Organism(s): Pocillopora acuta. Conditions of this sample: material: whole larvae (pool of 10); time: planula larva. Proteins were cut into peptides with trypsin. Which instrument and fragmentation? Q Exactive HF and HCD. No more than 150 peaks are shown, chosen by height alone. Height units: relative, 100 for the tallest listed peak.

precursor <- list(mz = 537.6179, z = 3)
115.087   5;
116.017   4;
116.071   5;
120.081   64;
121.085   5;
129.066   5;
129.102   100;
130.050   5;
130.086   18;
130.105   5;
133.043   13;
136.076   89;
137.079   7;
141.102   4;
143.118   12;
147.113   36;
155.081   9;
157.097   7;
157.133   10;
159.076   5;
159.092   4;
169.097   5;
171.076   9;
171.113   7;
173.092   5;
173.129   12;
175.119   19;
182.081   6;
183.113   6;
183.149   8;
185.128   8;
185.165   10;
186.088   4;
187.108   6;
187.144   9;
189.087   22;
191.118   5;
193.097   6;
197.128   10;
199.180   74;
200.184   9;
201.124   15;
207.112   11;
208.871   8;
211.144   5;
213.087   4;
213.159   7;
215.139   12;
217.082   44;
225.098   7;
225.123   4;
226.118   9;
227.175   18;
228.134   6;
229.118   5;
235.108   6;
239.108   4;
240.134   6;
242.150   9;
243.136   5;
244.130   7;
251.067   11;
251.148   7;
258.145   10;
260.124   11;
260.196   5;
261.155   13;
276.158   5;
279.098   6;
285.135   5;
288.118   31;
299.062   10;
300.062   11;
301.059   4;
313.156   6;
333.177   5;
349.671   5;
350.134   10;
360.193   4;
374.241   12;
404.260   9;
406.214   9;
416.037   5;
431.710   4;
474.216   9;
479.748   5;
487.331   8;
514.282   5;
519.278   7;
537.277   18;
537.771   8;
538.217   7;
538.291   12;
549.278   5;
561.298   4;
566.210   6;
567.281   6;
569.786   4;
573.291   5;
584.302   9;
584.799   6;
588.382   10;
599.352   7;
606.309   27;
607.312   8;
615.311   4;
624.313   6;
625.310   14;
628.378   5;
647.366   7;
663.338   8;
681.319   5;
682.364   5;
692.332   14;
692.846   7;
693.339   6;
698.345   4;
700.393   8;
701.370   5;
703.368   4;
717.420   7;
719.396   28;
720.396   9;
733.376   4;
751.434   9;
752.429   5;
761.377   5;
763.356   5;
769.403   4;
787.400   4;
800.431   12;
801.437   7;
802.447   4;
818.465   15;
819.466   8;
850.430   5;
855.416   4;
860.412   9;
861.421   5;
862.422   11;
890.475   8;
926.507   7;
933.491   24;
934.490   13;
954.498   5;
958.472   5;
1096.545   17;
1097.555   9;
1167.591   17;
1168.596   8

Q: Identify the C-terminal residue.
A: Lysine, symbol K.

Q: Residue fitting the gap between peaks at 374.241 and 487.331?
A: Taking the difference yields 113.090, in agreement with leucine or isoleucine (L/I), residue mass 113.084.

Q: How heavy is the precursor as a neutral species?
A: It comes to 1609.832 Da, via (m/z − 1.00728) × 3.

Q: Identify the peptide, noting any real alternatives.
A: KLLEDTC[Carbamidomethyl]YTILNK
Conf.: 95%

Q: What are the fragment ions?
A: 129.102 (y1-H2O), 130.086 (y1-NH3), 130.105 (y1-H2O iso1), 133.043 (immonium C(cam)), 136.076 (immonium Y), 137.079 (immonium Y iso1), 147.113 (y1), 244.130 (y2-NH3), 261.155 (y2), 374.241 (y3), 487.331 (y4), 588.382 (y5), 599.352 (b5), 682.364 (b6-H2O), 700.393 (b6), 733.376 (y12-NH3^2+), 751.434 (y6), 860.412 (b7), 861.421 (b7 iso1)
Looks chimeric with: LISEAYDVLSDKEK/3 at m/z 537.28, with 227.175 (b2), 276.158 (y2), 519.278 (y4), 606.309 (y5), 719.396 (y6), 818.465 (y7), 933.491 (y8), 1167.591 (y10)